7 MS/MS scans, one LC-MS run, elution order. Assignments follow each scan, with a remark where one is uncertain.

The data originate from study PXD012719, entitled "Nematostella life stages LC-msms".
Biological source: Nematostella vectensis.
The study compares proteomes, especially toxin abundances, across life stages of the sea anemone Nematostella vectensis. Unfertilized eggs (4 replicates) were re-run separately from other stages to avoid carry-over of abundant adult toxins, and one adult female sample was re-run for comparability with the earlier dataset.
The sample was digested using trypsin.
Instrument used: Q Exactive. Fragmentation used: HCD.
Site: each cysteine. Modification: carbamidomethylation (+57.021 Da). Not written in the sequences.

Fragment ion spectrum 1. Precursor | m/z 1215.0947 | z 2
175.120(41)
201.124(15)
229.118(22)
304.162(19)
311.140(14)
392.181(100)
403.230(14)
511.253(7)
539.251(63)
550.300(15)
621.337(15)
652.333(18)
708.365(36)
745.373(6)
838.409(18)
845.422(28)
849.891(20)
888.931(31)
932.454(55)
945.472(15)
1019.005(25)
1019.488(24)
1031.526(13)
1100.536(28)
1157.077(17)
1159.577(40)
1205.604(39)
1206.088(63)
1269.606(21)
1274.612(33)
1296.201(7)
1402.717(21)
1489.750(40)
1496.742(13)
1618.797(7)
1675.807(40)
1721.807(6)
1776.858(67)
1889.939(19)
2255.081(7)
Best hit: DIYFITGESKDQVSHSAFVER isolated at M+1
Match confidence: 99%
Matched intensity: 94%; Order not fixed by the main ion series: none
Fragment annotation: [(175.120, "y1"), (304.162, "y2"), (403.230, "y3"), (550.300, "y4"), (621.337, "y5"), (708.365, "y6"), (845.422, "y7"), (932.454, "y8"), (1031.526, "y9"), (1159.577, "y10"), (1274.612, "y11"), (1402.717, "y12"), (1489.750, "y13"), (745.373, "y13++"), (1618.797, "y14"), (1675.807, "y15"), (838.409, "y15++"), (1776.858, "y16"), (888.931, "y16++"), (1889.939, "y17"), (945.472, "y17++"), (1019.005, "y18++"), (1100.536, "y19++"), (1157.077, "y20++"), (229.118, "b2"), (392.181, "b3"), (539.251, "b4"), (652.333, "b5"), (1269.606, "b11"), (1496.742, "b13"), (201.124, "a2"), (511.253, "a4"), (1205.604, "precursor-H2O++"), (1206.088, "precursor-NH3++"), (311.140, "int YF")]

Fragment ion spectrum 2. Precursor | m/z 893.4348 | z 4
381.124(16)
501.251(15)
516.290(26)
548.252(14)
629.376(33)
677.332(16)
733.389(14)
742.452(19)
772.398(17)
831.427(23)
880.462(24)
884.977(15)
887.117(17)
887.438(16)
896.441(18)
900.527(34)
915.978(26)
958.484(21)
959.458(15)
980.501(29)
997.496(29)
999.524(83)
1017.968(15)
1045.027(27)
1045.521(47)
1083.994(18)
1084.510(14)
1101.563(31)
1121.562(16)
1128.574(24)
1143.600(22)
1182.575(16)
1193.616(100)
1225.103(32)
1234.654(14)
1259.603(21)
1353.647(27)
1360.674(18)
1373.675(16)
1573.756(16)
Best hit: TFPAEKDSNKDVEDNCALMFLNEGTLLNNLR isolated at M+2
Match confidence: 60%
Fragment annotation: [(516.290, "y4"), (629.376, "y5"), (742.452, "y6"), (900.527, "y8"), (1143.600, "y10"), (1017.968, "b18++"), (1045.521, "y18-H2O++")]

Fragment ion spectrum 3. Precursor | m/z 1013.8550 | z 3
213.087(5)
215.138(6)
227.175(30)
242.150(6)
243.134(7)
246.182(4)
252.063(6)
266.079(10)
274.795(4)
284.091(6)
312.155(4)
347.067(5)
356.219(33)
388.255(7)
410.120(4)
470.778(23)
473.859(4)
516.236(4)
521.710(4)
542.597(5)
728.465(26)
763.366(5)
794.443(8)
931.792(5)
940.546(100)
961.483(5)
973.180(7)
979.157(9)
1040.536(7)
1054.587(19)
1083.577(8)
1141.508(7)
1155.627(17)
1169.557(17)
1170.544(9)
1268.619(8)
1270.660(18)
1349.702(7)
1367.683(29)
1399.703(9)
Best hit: IIELESTMDHVVTGLEDTNPDVQLAAVK isolated at M+2
Match confidence: 90%
Matched intensity: 74%; Order not fixed by the main ion series: L4-H10, T13-L15, P20-D21, V22-L24, V27-K28
Fragment annotation: [(246.182, "y2"), (388.255, "y4"), (728.465, "y7"), (940.546, "y9"), (470.778, "y9++"), (1054.587, "y10"), (1155.627, "y11"), (1270.660, "y12"), (1399.703, "y13"), (227.175, "b2"), (356.219, "b3"), (1169.557, "b10"), (1268.619, "b11"), (1367.683, "b12"), (213.087, "int PD"), (215.138, "int IE-CO"), (242.150, "int QL"), (243.134, "int IE"), (312.155, "int PDV")]

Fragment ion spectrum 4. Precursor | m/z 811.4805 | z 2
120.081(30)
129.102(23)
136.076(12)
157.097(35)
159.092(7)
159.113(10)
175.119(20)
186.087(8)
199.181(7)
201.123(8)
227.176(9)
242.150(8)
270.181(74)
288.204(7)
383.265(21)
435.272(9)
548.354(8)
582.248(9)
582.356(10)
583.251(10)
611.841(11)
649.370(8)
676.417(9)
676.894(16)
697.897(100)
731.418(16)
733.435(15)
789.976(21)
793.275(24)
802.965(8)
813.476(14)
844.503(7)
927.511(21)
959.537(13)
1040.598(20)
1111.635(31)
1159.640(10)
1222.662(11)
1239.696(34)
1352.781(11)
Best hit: (carb)-LLIQALNHQLFIR
Match confidence: 85%
Mass error: +0.0 ppm; Matched intensity: 64%; Order not fixed by the main ion series: none
Fragment annotation: [(175.119, "y1"), (288.204, "y2"), (435.272, "y3"), (548.354, "y4"), (676.417, "y5"), (813.476, "y6"), (927.511, "y7"), (1040.598, "y8"), (1111.635, "y9"), (1239.696, "y10"), (1352.781, "y11"), (676.894, "y11++"), (733.435, "y12++"), (157.097, "b1"), (270.181, "b2"), (383.265, "b3"), (582.356, "b5"), (1222.662, "y10-NH3"), (611.841, "y10-NH3++"), (129.102, "a1"), (802.965, "precursor-NH3++"), (199.181, "int LI-CO"), (227.176, "int LI"), (242.150, "int IQ"), (120.081, "Imm-F")]

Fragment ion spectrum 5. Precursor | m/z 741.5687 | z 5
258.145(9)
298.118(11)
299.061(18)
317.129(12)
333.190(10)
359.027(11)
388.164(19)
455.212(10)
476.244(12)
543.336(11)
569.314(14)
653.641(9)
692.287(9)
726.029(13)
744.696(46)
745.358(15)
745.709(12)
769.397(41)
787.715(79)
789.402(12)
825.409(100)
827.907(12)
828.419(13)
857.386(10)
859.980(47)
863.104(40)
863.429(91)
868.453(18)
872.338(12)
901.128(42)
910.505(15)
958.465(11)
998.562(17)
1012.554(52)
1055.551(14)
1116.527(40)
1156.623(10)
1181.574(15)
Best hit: EWTDQETLLLLEGMELFKDDWNKVAEHVGTR isolated at M+1
Match confidence: 75%
Alternatives: EWTDQETLLLLEGMELFKDDWN(deam)KVAEHVGTR - 10%
Fragment annotation (top candidate): [(333.190, "y3"), (569.314, "y5"), (769.397, "y7"), (868.453, "y8"), (827.907, "y14++"), (744.696, "y19+++"), (787.715, "y20+++"), (825.409, "y21+++"), (863.104, "y22+++"), (1116.527, "b9"), (298.118, "b2-H2O"), (872.338, "b7-H2O"), (258.145, "int VGT")]

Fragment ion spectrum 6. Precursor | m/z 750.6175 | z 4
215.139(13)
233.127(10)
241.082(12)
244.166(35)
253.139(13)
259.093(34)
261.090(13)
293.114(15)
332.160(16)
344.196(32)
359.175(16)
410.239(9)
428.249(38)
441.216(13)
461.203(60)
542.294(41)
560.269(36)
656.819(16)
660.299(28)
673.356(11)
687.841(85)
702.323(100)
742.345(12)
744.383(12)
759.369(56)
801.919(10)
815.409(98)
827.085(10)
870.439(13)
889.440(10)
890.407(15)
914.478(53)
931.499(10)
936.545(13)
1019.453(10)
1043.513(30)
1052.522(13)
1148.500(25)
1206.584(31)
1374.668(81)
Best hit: QMVVSDVMEEFLTIPAYEVLCNPSPK isolated at M+3
Match confidence: 99%
Matched intensity: 87%; Order not fixed by the main ion series: Q1-V3, V4-D6, F11-T13, P15-A16, P23-S24, P25-K26
Fragment annotation: [(244.166, "y2"), (428.249, "y4"), (542.294, "y5"), (702.323, "y6"), (815.409, "y7"), (914.478, "y8"), (1043.513, "y9"), (1206.584, "y10"), (1374.668, "y12"), (687.841, "y12++"), (744.383, "y13++"), (359.175, "b3"), (660.299, "b6"), (759.369, "b7"), (890.407, "b8"), (1019.453, "b9"), (1148.500, "b10"), (410.239, "y4-H2O"), (441.216, "b4-NH3"), (742.345, "b7-NH3"), (215.139, "int LT"), (241.082, "int EE-H2O"), (259.093, "int EE"), (261.090, "int ME"), (293.114, "int YE"), (332.160, "int PAY"), (461.203, "int PAYE"), (560.269, "int PAYEV"), (673.356, "int PAYEVL")]

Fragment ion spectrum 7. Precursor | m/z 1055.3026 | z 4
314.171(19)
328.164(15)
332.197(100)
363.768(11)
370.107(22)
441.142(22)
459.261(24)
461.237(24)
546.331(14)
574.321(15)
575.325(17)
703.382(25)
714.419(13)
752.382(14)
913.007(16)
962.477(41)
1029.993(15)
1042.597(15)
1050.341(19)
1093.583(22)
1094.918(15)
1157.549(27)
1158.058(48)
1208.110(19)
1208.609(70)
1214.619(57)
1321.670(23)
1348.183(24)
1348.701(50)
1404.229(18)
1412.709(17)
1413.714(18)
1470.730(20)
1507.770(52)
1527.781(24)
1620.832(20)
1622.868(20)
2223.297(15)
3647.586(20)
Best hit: ALFLEPTFLMLDEPTNHLDLNAVIWLDNYLQNWKK isolated at M+3
Match confidence: 75%
Alternatives: ALFLEPTFLMLDEPTN(deam)HLDLNAVIWLDNYLQNWKK isolated at M+2 - 5%; ALFLEPTFLMLDEPTNHLDLN(deam)AVIWLDNYLQNWKK isolated at M+2 - 5%
Fragment annotation (top candidate): [(575.325, "y4"), (703.382, "y5"), (1093.583, "y8"), (1208.609, "y9"), (1321.670, "y10"), (1507.770, "y11"), (1620.832, "y12"), (1348.183, "y22++"), (1412.709, "y23++"), (1214.619, "y30+++"), (332.197, "b3"), (574.321, "b5"), (1404.229, "y23-NH3++")]